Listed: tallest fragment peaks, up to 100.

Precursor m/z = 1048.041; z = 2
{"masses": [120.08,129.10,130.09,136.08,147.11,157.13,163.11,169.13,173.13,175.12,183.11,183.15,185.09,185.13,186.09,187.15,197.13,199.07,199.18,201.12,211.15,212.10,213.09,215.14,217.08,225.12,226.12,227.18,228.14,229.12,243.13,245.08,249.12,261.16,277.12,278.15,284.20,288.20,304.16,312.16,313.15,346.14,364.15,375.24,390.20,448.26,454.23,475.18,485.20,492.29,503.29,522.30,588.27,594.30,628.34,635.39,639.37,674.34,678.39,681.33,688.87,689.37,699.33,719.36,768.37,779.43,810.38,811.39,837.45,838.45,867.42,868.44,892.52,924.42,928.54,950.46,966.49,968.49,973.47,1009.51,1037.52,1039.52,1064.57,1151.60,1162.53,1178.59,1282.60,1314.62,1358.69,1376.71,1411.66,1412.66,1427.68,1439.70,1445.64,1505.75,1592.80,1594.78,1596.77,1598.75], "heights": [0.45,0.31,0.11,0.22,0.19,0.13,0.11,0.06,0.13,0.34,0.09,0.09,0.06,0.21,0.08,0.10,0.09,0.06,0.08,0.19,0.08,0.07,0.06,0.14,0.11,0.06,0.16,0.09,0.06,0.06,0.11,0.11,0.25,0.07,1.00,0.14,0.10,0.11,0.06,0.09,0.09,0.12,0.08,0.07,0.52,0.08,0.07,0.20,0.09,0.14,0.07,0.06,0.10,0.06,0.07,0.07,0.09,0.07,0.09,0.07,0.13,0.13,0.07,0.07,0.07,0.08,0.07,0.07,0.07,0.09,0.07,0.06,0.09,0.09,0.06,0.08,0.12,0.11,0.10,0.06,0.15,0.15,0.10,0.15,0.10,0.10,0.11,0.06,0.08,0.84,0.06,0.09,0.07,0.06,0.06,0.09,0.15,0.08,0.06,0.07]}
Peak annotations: [(120.08, "imm(F)"), (129.10, "y1-H2O"), (130.09, "y1-NH3"), (147.11, "y1"), (249.12, "a2"), (277.12, "b2"), (278.15, "y2"), (313.15, "int PQS"), (390.20, "b3"), (485.20, "int PQSGD"), (492.29, "y4"), (503.29, "b4"), (678.39, "y6"), (688.87, "y13(2+)"), (689.37, "y13(2+) M+1"), (719.36, "b6"), (779.43, "y7"), (892.52, "y8"), (1039.52, "parent-NH3(2+)"), (1064.57, "y10"), (1151.60, "y11"), (1358.69, "y13-H2O"), (1376.71, "y13"), (1505.75, "y14"), (1592.80, "y15")]
Ranked matches:
1. FELLSEPQSGDLTSVTLMK - 99%
Monoisotopic mass: 2094.0555 Da
Matched intensity: 44%
Cleavages seen: 13 of 18
Taxon: Homo sapiens
Observed mass: 2094.067 Da

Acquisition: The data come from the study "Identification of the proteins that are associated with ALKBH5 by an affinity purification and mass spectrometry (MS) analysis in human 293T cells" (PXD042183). Taxonomy: Homo sapiens. The sample: strain: HEK293T; material: nuclear extract; genotype: overexpression of HA-tagged ALKBH5; treatment: anti-HA affinity purification (bait HA-ALKBH5); medium: DMEM with 10% fetal bovine serum; extract: anti-HA immunoprecipitate, in-gel. Peptides were generated by digestion with trypsin. The spectra come from Q Exactive, and fragmentation was by HCD.